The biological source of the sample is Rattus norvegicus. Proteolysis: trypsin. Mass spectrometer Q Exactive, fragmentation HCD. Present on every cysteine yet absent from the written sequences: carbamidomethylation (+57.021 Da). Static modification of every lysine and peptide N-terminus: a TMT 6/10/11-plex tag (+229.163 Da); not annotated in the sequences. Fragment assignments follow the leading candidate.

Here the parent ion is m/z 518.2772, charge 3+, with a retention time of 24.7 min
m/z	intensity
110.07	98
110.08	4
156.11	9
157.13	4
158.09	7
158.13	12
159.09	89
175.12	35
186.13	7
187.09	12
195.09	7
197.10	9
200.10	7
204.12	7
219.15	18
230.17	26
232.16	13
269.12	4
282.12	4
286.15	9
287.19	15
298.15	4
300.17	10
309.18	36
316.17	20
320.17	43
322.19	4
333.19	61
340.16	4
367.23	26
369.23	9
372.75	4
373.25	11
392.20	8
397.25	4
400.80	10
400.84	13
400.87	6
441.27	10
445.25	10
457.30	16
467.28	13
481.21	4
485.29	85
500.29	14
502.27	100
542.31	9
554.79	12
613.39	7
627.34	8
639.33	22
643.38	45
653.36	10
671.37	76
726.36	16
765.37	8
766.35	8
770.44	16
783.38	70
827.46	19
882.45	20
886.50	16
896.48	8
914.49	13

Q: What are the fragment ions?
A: 502.27 = y5 | 110.07 = Imm-H | 159.09 = Imm-W | 485.29 = b3 | 671.37 = b4 | 783.38 = y8 | 643.38 = a4 | 320.17 = y6²⁺ | 175.12 = y1 | 230.17 = tag ion | 639.33 = y6 | 882.45 = y9 | 827.46 = b6 | 457.30 = a3 | 770.44 = b5 | 886.50 = a7 | 726.36 = y7 | 287.19 = b1 | 914.49 = b7 | 467.28 = b3-H2O | 554.79 = b9²⁺ | 653.36 = b4-H2O | 445.25 = y4 | 286.15 = y2-NH3 | 766.35 = y8-NH3 | 765.37 = y8-H2O | 392.20 = y8²⁺ | 896.48 = b7-H2O | 195.09 = int HG | 200.10 = int AQ | 158.09 = y1-NH3 | 282.12 = int GSH

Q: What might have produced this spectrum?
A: GPTWVGSHGAAQR
Chance of being right: 99%

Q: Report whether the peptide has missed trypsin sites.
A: No missed cleavages.